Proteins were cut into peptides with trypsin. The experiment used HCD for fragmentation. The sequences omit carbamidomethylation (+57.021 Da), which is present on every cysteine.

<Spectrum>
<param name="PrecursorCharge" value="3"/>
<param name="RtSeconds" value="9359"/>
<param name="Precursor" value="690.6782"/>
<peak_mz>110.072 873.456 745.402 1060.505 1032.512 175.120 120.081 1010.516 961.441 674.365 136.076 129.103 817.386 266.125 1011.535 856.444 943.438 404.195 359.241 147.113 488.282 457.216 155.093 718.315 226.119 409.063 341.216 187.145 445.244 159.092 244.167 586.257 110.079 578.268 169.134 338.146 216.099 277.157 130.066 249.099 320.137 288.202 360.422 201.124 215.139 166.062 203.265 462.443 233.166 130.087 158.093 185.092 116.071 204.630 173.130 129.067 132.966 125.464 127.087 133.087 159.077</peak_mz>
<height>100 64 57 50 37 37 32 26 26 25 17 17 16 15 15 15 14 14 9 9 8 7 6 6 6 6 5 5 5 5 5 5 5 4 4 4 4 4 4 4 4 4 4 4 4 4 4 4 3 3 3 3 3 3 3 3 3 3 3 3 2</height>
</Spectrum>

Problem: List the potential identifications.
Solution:
1. (-17.03)-QSRYEAVGSVHQAWEAIR	firm

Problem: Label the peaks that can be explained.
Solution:
110.072: imm. H
873.456: y7+
745.402: y6+
1060.505: b10+
1032.512: a10+
175.120: y1+
1010.516: y8+
961.441: b9+
674.365: y5+
136.076: imm. Y
817.386: b7+
266.125: internal HQ
856.444: y7-NH3+
943.438: b9-H2O+
359.241: y3+
488.282: y4+
718.315: b6+
159.092: imm. W
338.146: b3-NH3+
288.202: y2+
158.093: y1-NH3+

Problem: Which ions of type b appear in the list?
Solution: b6, b7, b9 and b10.